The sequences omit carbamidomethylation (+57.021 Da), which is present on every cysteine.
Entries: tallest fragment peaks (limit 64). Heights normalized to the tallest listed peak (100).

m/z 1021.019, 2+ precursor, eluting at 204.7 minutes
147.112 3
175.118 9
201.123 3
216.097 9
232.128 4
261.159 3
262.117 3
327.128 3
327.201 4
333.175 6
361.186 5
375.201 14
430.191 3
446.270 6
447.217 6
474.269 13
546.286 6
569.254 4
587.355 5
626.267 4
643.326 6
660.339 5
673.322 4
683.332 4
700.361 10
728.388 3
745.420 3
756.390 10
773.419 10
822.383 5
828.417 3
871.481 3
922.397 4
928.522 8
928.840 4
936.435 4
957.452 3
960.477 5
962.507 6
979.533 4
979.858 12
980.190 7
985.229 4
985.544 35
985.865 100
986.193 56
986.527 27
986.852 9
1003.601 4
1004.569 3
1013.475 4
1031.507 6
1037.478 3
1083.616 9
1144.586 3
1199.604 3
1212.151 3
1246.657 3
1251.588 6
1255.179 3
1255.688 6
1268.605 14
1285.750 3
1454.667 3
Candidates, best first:
1. IFNVLGEPVDEQGPVNTNV - high
Modified residues: none | Intensity explained: 26% | Bond coverage: 12 of 18 | Precursor neutral mass: 2040.023 Da
Assignments:
y2: 232.13
y3: 333.18
y4: 447.22
y5: 546.29
y7: 700.36
y8: 828.42
y9: 957.45
y12: 1268.61
y14: 1454.67
b2: 261.16
b3: 375.20
b4: 474.27
b5: 587.36
b7: 773.42
y4-NH3: 430.19
y7-NH3: 683.33
y12-NH3: 1251.59
b7-NH3: 756.39
a7: 745.42
int. NVL: 327.20
int. FNV: 361.19
int. PVDEQ: 569.25

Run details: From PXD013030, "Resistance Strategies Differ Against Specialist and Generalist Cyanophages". Conditions of this sample: organism: Synechococcus; treatment: cyanophage infection. The protein sample was treated with trypsin for digestion. Precursors were fragmented using HCD; instrument: Q Exactive.